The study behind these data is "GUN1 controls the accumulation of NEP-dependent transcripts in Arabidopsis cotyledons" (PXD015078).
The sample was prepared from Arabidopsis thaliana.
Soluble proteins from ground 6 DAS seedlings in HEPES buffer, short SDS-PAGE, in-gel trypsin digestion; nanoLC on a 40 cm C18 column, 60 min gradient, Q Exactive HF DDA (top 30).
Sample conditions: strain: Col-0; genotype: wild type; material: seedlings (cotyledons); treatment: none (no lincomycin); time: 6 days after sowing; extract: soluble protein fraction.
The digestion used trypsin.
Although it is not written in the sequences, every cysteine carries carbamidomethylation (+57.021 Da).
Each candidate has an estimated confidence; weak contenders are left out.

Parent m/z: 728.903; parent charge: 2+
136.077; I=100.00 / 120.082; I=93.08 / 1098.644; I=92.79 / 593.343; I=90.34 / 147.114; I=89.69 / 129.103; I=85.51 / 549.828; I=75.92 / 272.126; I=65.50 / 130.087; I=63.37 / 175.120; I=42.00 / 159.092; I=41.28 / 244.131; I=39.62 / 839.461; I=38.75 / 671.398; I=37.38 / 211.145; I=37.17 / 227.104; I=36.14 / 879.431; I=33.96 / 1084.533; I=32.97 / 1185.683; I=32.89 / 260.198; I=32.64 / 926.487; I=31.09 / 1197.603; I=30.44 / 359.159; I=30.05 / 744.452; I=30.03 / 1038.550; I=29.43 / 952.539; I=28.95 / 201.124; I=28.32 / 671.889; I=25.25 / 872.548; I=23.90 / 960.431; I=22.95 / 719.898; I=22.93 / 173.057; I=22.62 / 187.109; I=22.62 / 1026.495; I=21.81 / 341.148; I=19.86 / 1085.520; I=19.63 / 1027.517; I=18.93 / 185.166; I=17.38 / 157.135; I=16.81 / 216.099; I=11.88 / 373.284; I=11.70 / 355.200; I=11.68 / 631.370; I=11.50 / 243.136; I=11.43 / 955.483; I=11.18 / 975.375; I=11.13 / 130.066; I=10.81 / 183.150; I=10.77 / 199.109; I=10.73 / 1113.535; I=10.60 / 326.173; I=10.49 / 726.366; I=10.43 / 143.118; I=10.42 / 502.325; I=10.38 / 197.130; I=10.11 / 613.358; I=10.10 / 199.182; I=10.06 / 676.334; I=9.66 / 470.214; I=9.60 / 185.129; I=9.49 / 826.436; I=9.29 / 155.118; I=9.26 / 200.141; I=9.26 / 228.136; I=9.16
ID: DGVSPEKIEELIK
Reliability: near certain, 99%
Runners-up: none
Modifications: none
Molecular formula: C64H109N15O23
Theoretical neutral mass: 1455.7821 Da
Intensity explained: 57%
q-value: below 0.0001
Measured neutral mass: 1455.791 Da
Residues whose order the peaks leave open: P5-E6
Fragment ions: y1-H2O 129.103, y1-NH3 130.087, y1 147.114, b2 173.057, internal VS 187.109, internal PE-CO 199.109, internal PE 227.104, internal IE 243.136, a3 244.131, y2 260.198, b3 272.126, b4-H2O 341.148, internal PEK 355.200, b4 359.159, y3 373.284, y4 502.325, y9²⁺ 549.828, y10²⁺ 593.343, y5-H2O 613.358, y5 631.370, y12²⁺ 671.398, prec-H2O²⁺ 719.898, y6 744.452, b8 826.436, y7 872.548, b9 955.483, b10 1084.533, y9 1098.644, y10 1185.683, b11 1197.603